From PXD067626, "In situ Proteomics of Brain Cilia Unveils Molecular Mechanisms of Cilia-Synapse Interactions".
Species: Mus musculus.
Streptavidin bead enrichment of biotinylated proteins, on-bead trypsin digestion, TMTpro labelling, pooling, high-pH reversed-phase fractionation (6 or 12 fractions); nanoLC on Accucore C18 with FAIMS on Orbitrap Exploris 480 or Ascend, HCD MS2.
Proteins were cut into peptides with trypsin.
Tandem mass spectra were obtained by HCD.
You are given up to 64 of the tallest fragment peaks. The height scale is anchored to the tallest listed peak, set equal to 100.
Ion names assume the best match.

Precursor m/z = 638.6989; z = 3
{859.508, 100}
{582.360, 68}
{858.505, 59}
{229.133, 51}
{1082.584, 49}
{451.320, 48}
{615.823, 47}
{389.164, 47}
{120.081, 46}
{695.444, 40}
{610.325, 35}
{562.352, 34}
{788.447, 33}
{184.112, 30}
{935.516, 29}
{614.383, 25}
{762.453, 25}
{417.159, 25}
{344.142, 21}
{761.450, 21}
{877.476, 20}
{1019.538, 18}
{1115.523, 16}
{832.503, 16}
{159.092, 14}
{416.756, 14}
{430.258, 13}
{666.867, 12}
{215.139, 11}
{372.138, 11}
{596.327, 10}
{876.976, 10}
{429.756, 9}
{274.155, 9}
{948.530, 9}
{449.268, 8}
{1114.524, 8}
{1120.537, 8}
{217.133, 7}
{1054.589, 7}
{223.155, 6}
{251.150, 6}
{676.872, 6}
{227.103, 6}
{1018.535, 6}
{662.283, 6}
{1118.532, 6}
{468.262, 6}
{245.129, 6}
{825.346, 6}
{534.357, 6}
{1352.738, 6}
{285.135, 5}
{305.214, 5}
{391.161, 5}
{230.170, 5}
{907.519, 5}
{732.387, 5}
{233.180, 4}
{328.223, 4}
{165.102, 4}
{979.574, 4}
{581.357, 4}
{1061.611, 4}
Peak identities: 451.32 [y1 +K(tmtpro)]; 582.36 [y2 +M]; 695.44 [y3 +I]; 832.50 [y4 +H]; 416.76 [y4++]; 979.57 [y5 +F]; 1352.74 [y8 +PEF]; 676.87 [y8++]; 449.27 [b2 +(tmtpro)-GS]; 562.35 [b3 +I]; 788.45 [b5 +PE]; 935.52 [b6 +F]; 1082.58 [b7 +F]; 610.33 [b8++ +H]; 666.87 [b9++ +I]; 732.39 [b10++ +M]; 534.36 [a3]; 907.52 [a6]; 1054.59 [a7]; 120.08 [imm. F]; 305.21 [cleaved tag]
Match: (tmtpro)-GSIPEFFHIMK(tmtpro)
How sure: very strong
Modifications: a TMTpro tag on the N-terminus and a TMTpro tag on K11 | Formula: C78[13C]14H142N16[15N]4O21S | Monoisotopic mass: 1913.0730 Da | Error: +1.0 ppm | Matched intensity: 40% | Neutral mass: 1913.075 Da